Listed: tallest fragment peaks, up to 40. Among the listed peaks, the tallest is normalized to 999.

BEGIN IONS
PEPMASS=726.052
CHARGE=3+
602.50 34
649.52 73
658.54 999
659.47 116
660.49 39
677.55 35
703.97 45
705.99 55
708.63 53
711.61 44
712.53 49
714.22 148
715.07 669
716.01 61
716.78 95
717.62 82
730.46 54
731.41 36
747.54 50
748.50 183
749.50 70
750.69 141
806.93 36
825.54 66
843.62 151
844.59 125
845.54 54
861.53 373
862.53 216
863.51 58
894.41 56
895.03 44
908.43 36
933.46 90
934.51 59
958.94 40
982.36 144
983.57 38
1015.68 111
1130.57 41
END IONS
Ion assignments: y7 = 747.54, y9 +AD = 933.46, y13 2+ = 658.54, y14 2+ +L = 715.07, y15 2+ +A = 750.69, y16 2+ +L = 806.93, b6 = 677.55, b7 +A = 748.50, b8 +L = 861.53, b11 +PN[Deamidated]G = 1130.57, b20 2+ = 1015.68, b8-H2O = 843.62, b7 isotope = 749.50, y9 isotope = 934.51
Top candidate: LTFTTLALPN[Deamidated]GLADSDGVEIK - 90%
Modified residues: deamidation on N10
Matched intensity: 62%
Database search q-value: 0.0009
Neutral mass: 2175.134 Da
Order not shown by the fragments: L1-T5, P9-G11, A13-D14, S15-I20

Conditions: Organisms in this study: Bathymodiolus thermophilus and Bathymodiolus azoricus. Conditions of this sample: material: gill tissue. Cleaved with trypsin. The fragment scans are low resolution (about ±0.5 m/z).